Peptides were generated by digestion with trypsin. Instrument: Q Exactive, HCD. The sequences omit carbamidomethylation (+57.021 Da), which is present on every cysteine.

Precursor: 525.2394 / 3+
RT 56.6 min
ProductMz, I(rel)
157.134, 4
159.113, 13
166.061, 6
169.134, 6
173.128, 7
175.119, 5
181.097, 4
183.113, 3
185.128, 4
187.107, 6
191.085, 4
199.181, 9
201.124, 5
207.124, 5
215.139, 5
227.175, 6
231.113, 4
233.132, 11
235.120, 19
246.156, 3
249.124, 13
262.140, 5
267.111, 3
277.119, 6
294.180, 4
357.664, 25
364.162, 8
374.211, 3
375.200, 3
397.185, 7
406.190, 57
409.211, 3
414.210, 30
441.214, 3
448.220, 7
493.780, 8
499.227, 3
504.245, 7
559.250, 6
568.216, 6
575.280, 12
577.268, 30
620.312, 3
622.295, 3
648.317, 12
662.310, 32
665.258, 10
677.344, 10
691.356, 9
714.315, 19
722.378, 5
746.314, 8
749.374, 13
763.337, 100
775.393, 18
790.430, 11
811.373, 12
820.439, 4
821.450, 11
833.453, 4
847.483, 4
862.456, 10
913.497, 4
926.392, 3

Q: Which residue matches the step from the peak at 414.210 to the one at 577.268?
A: The distance between the peaks is 163.058, which fits the residue mass of tyrosine (Y), 163.063.

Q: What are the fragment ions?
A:
763.337,b7
406.190,y6++
577.268,b5
414.210,b4
357.664,y5++
235.120,internal PH
714.315,y5
811.373,y6
746.314,b7-NH3
364.162,internal PHE
448.220,y3
397.185,b4-NH3
568.216,internal HEWD
559.250,y4-H2O
262.140,y2
207.124,internal PH-CO
926.392,y7
267.111,internal HE
499.227,b9++

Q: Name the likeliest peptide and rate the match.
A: RAADYADPHEWDK (confidence 99%)

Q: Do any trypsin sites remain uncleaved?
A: Yes, 1: after R1.

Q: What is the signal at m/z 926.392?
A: It is y7 at m/z 926.392: the last 7 residues (DPHEWDK), charge 1+.

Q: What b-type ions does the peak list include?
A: b4, b5, b7 and b9.

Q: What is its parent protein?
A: Pyruvate carboxylase c-terminal domain (pycA, O67484), residues 425 to 437.